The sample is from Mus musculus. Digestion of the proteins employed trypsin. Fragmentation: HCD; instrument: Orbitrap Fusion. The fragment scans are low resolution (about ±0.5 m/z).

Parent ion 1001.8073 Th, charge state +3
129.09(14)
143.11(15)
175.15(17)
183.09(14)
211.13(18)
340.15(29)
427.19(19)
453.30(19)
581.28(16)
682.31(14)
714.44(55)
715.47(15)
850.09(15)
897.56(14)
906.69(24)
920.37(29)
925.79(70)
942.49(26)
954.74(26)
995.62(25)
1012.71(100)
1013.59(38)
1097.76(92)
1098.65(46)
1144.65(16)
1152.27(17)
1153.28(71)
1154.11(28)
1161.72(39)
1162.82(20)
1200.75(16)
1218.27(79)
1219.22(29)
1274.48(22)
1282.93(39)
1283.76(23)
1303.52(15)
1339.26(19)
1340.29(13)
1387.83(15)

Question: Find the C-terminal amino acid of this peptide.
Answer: Arginine, R.

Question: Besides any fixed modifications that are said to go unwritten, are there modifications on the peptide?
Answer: No, nothing to report.

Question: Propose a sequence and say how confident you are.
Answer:
* AASPLELQGLPDLHEECEENNPSAGNLR (prob. 0.99)

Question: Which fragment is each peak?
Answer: 1012.71 [y18++]; 1097.76 [y20++]; 1218.27 [y22++]; 925.79 [y25+++]; 714.44 [y7]; 1161.72 [y21++]; 1282.93 [y23++]; 942.49 [y9]; 906.69 [y16++]; 1339.26 [y24++]; 175.15 [y1]; 1200.75 [y11]; 850.09 [y15++]; 715.47 [y7 isotope]; 1303.52 [y12]; 143.11 [b2]; 1387.83 [y25++]; 682.31 [b7]; 897.56 [y16-H2O++]

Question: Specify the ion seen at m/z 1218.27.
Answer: That peak, m/z 1218.27, is y22++: the last 22 residues (LQGLPDLHEECEENNPSAGNLR), charge 2+.

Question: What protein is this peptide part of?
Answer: Neuroepithelial cell-transforming gene 1 protein (Net1, Q9Z206), residues 506 to 533.